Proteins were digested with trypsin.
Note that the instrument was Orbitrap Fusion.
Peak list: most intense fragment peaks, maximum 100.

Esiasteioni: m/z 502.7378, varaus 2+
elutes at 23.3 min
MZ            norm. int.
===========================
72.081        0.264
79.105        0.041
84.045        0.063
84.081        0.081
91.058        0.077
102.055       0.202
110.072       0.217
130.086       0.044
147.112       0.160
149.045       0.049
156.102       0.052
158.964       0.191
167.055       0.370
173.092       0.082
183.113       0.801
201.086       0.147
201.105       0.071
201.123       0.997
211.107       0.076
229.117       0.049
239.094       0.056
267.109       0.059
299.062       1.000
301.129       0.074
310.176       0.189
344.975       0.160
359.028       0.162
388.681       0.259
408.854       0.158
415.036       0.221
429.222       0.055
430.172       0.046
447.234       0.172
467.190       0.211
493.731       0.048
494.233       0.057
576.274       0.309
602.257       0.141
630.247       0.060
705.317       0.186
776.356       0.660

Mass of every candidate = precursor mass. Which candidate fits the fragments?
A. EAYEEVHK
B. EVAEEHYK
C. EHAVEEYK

EVAEEHYK, choice B. A count of matched b and y ions gives 2 for A, 8 for B and 3 for C.

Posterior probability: 99%
Ions assigned: {"imm. V": 72.081, "imm. E-H2O": 84.045, "imm. K-NH3": 84.081, "a1": 102.055, "imm. H": 110.072, "y1-NH3": 130.086, "y1": 147.112, "int. AE-CO": 173.092, "int. AE": 201.086, "a2": 201.123, "b2-H2O": 211.107, "b2": 229.117, "int. EH": 267.109, "int. HY": 301.129, "y2": 310.176, "y6++": 388.681, "y3-H2O": 429.222, "int. EHY": 430.172, "y3": 447.234, "int. AEEH": 467.190, "precursor-H2O++": 493.731, "precursor-H2O++ M+1": 494.233, "y4": 576.274, "y5": 705.317, "y6": 776.356}